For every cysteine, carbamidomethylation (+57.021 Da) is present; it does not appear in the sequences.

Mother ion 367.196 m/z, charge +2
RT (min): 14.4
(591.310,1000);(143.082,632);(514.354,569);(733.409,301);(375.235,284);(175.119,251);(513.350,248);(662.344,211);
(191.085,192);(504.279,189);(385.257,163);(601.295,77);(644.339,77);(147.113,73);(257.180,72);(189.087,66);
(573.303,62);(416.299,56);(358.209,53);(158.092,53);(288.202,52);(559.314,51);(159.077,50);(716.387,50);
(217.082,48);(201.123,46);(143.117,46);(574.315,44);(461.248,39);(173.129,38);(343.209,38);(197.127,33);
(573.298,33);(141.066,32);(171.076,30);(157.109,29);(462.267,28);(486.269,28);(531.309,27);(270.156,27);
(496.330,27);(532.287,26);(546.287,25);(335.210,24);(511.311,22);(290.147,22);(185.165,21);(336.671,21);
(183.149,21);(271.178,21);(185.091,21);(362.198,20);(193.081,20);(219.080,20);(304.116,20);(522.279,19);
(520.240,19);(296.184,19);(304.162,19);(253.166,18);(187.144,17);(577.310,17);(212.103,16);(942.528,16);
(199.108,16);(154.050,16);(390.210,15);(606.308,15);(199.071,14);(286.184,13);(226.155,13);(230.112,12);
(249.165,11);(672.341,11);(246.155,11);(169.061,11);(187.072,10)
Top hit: AASESLR
Certainty: 98%
Competing matches: none close
Monoisotopic mass: 732.3766 Da
Observed mass: 732.377 Da
Peak assignments: 141.07 is AS-H2O internal, 143.08 is b2, 157.11 is y1-H2O, 158.09 is y1-NH3, 159.08 is AS internal, 173.13 is SL-CO internal, 175.12 is y1, 189.09 is SE-CO internal, 199.07 is SE-H2O internal, 201.12 is SL internal, 212.10 is b3-H2O, 217.08 is SE internal, 230.11 is b3, 271.18 is y2-NH3, 288.20 is y2, 304.12 is SES internal, 358.21 is y3-NH3, 375.24 is y3, 486.27 is y4-H2O, 504.28 is y4, 573.30 is y5-H2O, 591.31 is y5, 644.34 is y6-H2O, 662.34 is y6

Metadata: The material is from Homo sapiens. Conditions of this sample: material: laser-microdissected glomeruli (FFPE kidney biopsy); clinical group: C3 glomerulonephritis. The protein sample was treated with trypsin for digestion.